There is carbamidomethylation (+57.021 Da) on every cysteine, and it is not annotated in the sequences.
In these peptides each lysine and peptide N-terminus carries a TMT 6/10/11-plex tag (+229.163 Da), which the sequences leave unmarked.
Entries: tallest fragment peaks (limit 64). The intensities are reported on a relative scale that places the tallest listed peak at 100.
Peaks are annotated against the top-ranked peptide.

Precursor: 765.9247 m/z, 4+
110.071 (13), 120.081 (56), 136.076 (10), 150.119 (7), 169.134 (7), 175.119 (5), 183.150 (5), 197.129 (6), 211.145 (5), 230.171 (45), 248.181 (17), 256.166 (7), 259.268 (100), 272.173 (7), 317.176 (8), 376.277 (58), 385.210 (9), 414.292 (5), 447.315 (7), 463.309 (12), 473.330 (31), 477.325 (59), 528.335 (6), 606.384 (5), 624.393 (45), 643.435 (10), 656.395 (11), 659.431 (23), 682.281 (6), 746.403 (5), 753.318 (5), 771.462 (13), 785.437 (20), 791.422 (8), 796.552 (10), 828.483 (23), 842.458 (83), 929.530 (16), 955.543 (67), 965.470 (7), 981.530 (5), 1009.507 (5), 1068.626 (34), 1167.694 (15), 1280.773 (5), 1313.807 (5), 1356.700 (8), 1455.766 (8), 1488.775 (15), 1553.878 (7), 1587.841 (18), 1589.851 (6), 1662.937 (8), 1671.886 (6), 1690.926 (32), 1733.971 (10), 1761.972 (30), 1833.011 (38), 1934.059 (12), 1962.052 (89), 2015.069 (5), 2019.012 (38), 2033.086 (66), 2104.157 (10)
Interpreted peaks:
376.277 → y1
477.325 → y2
624.393 → y3
771.462 → y4
828.483 → y5
929.530 → y6
414.292 → b2
528.335 → b4
656.395 → b5
785.437 → b6
842.458 → b7
955.543 → b8
1068.626 → b9
1167.694 → b10
1280.773 → b11
1553.878 → b14
1690.926 → b15
1761.972 → b16
1833.011 → b17
1962.052 → b18
981.530 → b18 2+
2033.086 → b19
606.384 → y3-H2O
2015.069 → b19-H2O
1662.937 → a15
1733.971 → a16
1934.059 → a18
110.071 → immonium H
120.081 → immonium F
230.171 → cleaved tag
Rank 1: AIGGQEGLLVLGTDHAAEAVTGFFTK, probability 99%
Modifications: only the fixed ones | Monoisotopic mass: 3059.6697 Da | Error: -0.0 ppm | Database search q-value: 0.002 | Protein match: NH(3)-dependent NAD(+) synthetase (nadE, P08164) | Residues: 146-171 | Observed mass: 3059.670 Da | Cleavage: one end was not made by the enzyme

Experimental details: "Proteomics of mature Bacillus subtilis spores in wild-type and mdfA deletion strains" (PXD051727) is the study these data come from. The sample material stems from Bacillus subtilis PY79. Conditions of this sample: strain: PY79; material: mature spores; extract: high pH reversed-phase peptide fraction; fraction: 6. Enzyme used for proteolysis: trypsin. What were the spectra measured on? Orbitrap Fusion.